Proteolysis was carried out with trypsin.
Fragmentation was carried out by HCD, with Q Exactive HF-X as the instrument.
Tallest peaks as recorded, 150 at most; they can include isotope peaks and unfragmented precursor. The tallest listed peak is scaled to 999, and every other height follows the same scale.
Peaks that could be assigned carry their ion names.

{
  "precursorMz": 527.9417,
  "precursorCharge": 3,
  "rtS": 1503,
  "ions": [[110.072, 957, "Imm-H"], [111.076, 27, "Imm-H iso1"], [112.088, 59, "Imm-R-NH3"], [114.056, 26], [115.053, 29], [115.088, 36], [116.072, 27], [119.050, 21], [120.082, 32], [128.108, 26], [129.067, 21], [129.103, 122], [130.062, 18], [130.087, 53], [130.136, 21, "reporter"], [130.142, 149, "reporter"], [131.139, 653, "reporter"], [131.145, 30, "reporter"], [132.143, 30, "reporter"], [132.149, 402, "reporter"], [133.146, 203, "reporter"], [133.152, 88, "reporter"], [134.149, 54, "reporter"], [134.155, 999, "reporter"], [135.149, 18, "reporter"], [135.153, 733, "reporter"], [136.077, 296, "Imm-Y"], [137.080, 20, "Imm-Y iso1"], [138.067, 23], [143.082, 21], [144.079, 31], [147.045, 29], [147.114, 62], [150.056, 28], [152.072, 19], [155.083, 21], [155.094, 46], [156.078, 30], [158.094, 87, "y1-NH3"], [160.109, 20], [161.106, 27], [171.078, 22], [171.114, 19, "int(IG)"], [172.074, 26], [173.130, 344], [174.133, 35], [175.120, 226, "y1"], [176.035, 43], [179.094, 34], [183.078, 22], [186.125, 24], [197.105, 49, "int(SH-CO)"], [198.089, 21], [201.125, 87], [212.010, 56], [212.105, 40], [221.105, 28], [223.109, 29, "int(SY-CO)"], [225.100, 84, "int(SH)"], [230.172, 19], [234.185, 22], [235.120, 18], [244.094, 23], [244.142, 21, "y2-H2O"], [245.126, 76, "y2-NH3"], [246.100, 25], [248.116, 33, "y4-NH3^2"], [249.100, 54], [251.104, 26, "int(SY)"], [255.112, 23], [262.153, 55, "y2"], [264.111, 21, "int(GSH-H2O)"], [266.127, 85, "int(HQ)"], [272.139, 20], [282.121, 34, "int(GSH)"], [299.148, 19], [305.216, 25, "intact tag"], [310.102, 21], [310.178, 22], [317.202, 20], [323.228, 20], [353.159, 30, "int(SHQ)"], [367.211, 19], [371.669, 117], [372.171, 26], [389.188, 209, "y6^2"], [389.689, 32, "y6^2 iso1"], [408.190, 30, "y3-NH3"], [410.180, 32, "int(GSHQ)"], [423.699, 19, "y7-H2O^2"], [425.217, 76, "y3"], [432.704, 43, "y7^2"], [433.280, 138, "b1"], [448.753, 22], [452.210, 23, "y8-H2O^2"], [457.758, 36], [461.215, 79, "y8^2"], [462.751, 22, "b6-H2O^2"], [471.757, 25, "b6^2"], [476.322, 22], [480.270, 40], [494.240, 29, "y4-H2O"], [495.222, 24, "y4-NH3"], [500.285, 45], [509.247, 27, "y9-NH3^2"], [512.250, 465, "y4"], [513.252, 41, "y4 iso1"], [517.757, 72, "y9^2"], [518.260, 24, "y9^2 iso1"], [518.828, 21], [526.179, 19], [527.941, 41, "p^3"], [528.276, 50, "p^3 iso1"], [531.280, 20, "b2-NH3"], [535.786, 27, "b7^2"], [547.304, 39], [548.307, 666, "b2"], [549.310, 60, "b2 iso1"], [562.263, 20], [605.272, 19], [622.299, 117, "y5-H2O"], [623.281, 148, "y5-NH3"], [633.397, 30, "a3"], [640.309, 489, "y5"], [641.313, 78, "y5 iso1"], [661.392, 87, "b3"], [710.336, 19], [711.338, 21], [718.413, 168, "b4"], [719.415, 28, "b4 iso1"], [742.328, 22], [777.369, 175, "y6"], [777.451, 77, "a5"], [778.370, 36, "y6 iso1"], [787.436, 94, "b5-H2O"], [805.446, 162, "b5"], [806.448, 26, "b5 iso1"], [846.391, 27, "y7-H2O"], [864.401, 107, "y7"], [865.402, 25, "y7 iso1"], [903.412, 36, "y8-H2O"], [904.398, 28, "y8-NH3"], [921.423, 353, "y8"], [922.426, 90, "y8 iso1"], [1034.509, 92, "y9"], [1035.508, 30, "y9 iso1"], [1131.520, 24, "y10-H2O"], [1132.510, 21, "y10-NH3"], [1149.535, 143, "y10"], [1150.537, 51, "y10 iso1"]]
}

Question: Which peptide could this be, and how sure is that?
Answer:
1) [TMTpro]-QDIGSHQSYSR: 0.99

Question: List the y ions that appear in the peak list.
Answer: y1, y2, y3, y4, y5, y6, y7, y8, y9 and y10.

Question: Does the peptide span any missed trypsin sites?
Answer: No missed cleavages.

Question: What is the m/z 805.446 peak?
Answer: The signal at m/z 805.446 is annotated b5: the first 5 residues (QDIGS), charge 1+.

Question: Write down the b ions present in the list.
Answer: b1, b2, b3, b4, b5, b6 and b7.